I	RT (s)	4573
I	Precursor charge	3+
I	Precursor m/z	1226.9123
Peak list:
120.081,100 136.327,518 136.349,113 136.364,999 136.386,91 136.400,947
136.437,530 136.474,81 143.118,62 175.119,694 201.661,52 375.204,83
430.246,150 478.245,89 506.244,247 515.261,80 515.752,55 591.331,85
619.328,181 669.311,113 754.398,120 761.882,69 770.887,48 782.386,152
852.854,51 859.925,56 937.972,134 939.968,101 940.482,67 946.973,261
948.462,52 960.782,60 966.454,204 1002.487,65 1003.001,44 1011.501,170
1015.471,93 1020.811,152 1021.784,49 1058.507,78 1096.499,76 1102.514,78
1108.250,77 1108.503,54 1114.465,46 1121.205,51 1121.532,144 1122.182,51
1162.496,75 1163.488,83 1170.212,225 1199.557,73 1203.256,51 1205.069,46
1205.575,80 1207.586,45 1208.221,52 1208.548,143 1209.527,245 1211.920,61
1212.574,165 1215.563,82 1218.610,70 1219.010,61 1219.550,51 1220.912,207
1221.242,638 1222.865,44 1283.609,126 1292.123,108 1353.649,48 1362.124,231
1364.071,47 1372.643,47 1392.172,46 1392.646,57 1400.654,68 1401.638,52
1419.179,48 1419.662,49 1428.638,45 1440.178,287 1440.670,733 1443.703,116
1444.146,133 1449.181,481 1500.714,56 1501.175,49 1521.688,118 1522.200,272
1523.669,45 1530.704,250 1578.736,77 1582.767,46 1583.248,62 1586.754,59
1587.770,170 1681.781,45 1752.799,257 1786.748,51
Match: GIFGMIYPGC(+57.02)PSTFEEPQQPQQRGQSSRPQDR, probability 90%
Formula: C157H240N48O51S2
Calculated monoisotopic mass: 3677.7103 Da
Precursor error: +1.3 ppm
Explained intensity: 46%
Bond coverage: 13 of 31
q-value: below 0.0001
Order taken from the database: G1-I2, F3-G4, G9-C10, P11-E15, P17-R23, Q25-R28, P29-D31
Assigned peaks: 175.119 [y1]; 515.261 [y4]; 515.752 [y9²⁺]; 946.973 [y16²⁺]; 1011.501 [y17²⁺]; 1292.123 [y22²⁺]; 1400.654 [y24²⁺]; 1449.181 [y25²⁺]; 1530.704 [y26²⁺]; 1170.212 [y30³⁺]; 375.204 [b4]; 506.244 [b5]; 619.328 [b6]; 782.386 [b7]; 1096.499 [b10]; 1786.748 [b16]; 1353.649 [b24²⁺]; 1582.767 [b28²⁺]; 1752.799 [b31²⁺]; 478.245 [y8-H2O²⁺]; 761.882 [y13-NH3²⁺]; 937.972 [y16-H2O²⁺]; 1002.487 [y17-H2O²⁺]; 1003.001 [y17-NH3²⁺]; 1283.609 [y22-NH3²⁺]; 1440.178 [y25-H2O²⁺]; 1440.670 [y25-NH3²⁺]; 1521.688 [y26-H2O²⁺]; 1522.200 [y26-NH3²⁺]; 1578.736 [y27-NH3²⁺]; 143.118 [a2]; 591.331 [a6]; 754.398 [a7]; 1220.912 [prec-H2O³⁺]; 1221.242 [prec-NH3³⁺]; 120.081 [imm F]

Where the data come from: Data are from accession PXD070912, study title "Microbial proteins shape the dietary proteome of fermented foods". Recorded for this sample: material: tempeh; extract: SDS lysate, S-Trap tryptic peptides. Proteins were proteolysed with trypsin. The mass spectrometer used was Orbitrap Exploris 480, with HCD as the fragmentation method.